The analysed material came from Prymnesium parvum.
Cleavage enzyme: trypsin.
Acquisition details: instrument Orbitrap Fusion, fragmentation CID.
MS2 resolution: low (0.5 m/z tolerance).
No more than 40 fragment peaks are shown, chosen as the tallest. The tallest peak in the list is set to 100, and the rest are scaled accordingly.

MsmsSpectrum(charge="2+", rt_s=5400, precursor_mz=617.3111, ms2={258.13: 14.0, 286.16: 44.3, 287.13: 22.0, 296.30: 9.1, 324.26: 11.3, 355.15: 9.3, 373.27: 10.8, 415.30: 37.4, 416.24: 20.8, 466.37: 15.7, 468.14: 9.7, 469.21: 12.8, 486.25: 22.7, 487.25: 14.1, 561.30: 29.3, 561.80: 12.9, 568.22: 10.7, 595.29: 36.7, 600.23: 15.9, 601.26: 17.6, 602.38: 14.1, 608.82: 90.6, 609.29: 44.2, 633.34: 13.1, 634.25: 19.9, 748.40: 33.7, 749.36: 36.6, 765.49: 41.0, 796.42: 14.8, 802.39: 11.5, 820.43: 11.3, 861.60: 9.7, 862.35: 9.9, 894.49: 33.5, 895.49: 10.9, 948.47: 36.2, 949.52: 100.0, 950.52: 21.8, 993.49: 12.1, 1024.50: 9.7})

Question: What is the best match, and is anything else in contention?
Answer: VWSIDFAPGGGK
Confidence: confident
Alternative assignments: nothing close

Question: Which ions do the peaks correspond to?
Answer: a2 (258.13); b2 (286.16); b3-H2O (355.15); b3 (373.27); y5 (415.30); y6-NH3 or b4-NH3 (469.21); b4 or y6 (486.25); b5 (601.26); prec-NH3^2+ (609.29); y7 (633.34); y8 (748.40); y9 (861.60); y10 (948.47)

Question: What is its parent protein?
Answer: RNA helicase (AB1Y20_012713, A0AB34IM75), residues 47 to 58.

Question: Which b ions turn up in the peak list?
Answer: b2, b3 and b5.

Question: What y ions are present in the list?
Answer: y5, y7, y8, y9 and y10.

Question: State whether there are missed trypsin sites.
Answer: The peptide contains none.